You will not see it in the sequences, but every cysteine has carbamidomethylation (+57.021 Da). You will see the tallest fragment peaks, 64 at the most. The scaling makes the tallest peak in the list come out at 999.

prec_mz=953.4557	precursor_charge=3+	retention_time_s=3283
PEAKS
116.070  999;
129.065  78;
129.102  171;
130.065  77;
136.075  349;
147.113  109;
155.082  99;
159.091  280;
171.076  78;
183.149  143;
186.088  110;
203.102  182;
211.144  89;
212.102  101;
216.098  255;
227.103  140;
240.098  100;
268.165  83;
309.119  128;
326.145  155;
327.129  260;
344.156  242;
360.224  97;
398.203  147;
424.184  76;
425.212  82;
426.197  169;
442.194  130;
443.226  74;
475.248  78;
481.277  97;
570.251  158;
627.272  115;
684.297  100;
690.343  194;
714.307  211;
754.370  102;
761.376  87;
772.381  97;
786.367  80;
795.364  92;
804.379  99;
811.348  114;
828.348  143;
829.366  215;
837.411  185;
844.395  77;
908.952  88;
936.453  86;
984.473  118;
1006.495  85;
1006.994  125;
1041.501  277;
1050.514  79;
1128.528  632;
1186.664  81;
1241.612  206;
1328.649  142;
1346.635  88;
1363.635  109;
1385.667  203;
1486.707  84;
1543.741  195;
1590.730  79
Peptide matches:
1. QSQVSELKYEGNWGPLVNPESQQGSP: 90%
Calculated mass: 2857.3519 Da; Error: -2.3 ppm; Cleavages seen: 9 of 25; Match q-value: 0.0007
Ion assignments: 116.070 [y1+]; 136.075 [immonium Y]; 155.082 [internal GP]; 159.091 [immonium W]; 183.149 [internal PL-CO]; 186.088 [internal QG]; 203.102 [y2+]; 211.144 [internal PL]; 212.102 [internal NP]; 216.098 [b2+]; 227.103 [internal PE]; 268.165 [internal GPL]; 326.145 [b3-H2O+]; 327.129 [b3-NH3+]; 344.156 [b3+]; 425.212 [b4-H2O+]; 426.197 [b4-NH3+]; 442.194 [internal PESQ]; 443.226 [b4+]; 570.251 [internal PESQQ]; 627.272 [internal PESQQG]; 714.307 [y7-H2O+]; 754.370 [b7-H2O+]; 772.381 [b7+]; 795.364 [b14-NH3++]; 829.366 [y8+]; 908.952 [b16++]; 1006.495 [b18-H2O++]; 1006.994 [b18-NH3++]; 1363.635 [b12+]

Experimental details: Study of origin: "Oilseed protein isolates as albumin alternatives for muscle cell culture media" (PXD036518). Digest: trypsin. Acquisition details: instrument Orbitrap Exploris 480, fragmentation HCD.